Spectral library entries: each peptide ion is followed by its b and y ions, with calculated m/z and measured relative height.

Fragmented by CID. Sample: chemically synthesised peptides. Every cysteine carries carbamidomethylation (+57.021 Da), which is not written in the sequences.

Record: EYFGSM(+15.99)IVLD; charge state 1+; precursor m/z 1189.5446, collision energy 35
606.317	2	y5
693.349	1	y6
731.271	5	b6
750.370	3	y7
844.355	30	b7
897.439	18	y8
943.423	83	b8
1056.507	100	b9

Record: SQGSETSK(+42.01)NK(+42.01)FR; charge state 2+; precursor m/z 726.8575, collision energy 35
216.098	9	b2
273.119	6	b3
322.187	35	y2
360.151	5	b4
432.240	1	y6(2+)
481.215	1	b9(2+)
482.764	5	y7(2+)
489.194	11	b5
492.293	33	y3
547.285	2	y8(2+)
566.267	2	b10(2+)
590.242	12	b6
590.801	2	y9(2+)
606.336	100	y4
619.312	59	y10(2+)
639.802	4	b11(2+)
677.274	17	b7
683.341	16	y11(2+)
776.441	61	y5
847.379	15	b8
863.473	69	y6
961.422	8	b9
964.521	100	y7
1093.564	33	y8
1131.528	21	b10
1180.596	17	y9
1237.617	80	y10
1278.596	19	b11

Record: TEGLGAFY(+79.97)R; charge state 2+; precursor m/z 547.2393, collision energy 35
175.119	1	y1
231.098	22	b2
288.119	21	b3
401.203	25	b4
418.149	8	y2
432.194	8	y7(2+)
458.225	5	b5
496.716	3	y8(2+)
529.262	14	b6
565.217	29	y3
636.254	18	y4
676.330	2	b7
693.276	100	y5
806.360	8	y6
863.381	76	y7
919.360	2	b8

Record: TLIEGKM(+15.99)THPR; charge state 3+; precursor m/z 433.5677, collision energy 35
215.139	13	b2
272.172	3	y2
328.223	2	b3
421.719	12	y7(2+)
486.240	16	y8(2+)
510.278	5	y4
542.782	100	y9(2+)
599.324	2	y10(2+)

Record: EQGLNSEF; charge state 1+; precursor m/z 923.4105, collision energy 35
382.161	53	y3
428.214	1	b4
496.204	36	y4
542.257	21	b5
609.288	17	y5
629.289	13	b6
666.309	35	y6
758.332	100	b7

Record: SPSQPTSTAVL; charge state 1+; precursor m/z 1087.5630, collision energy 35
400.183	5	b4
598.283	8	b6
685.315	7	b7
688.388	54	y7
786.363	12	b8
816.446	7	y8
857.400	34	b9
903.478	9	y9
956.468	100	b10
1000.531	2	y10

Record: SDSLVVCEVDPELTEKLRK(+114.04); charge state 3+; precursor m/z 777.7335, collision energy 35
261.156	2	y1
290.098	3	b3
403.182	6	b4
502.251	20	b5
565.830	2	y8(2+)
601.319	11	b6
614.356	22	y9(2+)
658.436	2	y4
671.870	14	y10(2+)
721.404	11	y11(2+)
761.350	5	b7
785.925	8	y12(2+)
787.478	3	y5
865.941	63	y13(2+)
888.526	2	y6
890.392	4	b8
901.430	2	b16(2+)
915.475	100	y14(2+)
965.009	68	y15(2+)
989.461	3	b9
1001.610	2	y7
1021.551	7	y16(2+)
1036.022	2	b18(2+)
1065.067	9	y17(2+)
1104.488	1	b10
1227.706	6	y9